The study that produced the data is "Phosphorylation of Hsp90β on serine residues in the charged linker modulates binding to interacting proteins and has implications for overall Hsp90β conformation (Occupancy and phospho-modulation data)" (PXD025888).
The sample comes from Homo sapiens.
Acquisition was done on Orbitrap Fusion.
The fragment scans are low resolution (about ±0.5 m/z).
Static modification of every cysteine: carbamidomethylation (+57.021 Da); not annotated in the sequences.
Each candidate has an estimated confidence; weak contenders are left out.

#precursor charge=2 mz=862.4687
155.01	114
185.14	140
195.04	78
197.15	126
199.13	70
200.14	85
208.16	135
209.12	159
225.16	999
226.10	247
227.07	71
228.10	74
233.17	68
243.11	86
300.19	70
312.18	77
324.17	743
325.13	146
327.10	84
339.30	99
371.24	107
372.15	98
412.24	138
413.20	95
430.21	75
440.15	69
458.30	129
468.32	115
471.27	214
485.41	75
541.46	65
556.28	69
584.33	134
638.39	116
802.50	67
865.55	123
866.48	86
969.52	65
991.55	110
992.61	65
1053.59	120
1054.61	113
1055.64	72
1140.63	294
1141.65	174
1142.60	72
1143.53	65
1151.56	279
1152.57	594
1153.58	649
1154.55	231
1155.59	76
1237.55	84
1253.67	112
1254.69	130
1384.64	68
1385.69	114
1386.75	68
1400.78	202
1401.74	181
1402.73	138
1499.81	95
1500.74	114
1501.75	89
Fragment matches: 155.01 (y1 +K[Label:13C(6)15N(2)]), 339.30 (y3 +IA), 468.32 (y4 +E), 638.39 (y6 +GL), 865.55 (y9 +GGL), 1053.59 (y11 +GM), 1140.63 (y12 +S), 1253.67 (y13 +L), 1400.78 (y14 +F), 1499.81 (y15 +V), 225.16 (b2 +SH), 324.17 (b3 +V), 471.27 (b4 +F), 584.33 (b5 +L), 430.21 (b8++ +SGM), 1143.53 (b12), 1385.69 (b14 +LE), 208.16 (y2-H2O), 209.12 (y2-NH3), 197.15 (a2), 556.28 (a5), 866.48 (y9 isotope), 1141.65 (y12 isotope), 1386.75 (b14 isotope), 1401.74 (y14 isotope)
ID: SHVFLSGMGGLGLEIAK[Label:13C(6)15N(2)]
Reliability: very high, 99%
PTMs: a heavy SILAC label on K17 | Formula: C71[13C]6H126N18[15N]2O22S | Theoretical neutral mass: 1722.9218 Da | Mass error: +0.6 ppm | Protein: Ubiquitin-like modifier-activating enzyme 6 (UBA6, A0AVT1) | Residues: 62-78 | Organism: Homo sapiens | Neutral mass: 1722.923 Da | Residues the ladder does not order: S1-H2, G7-M8, G9-L11, I15-A16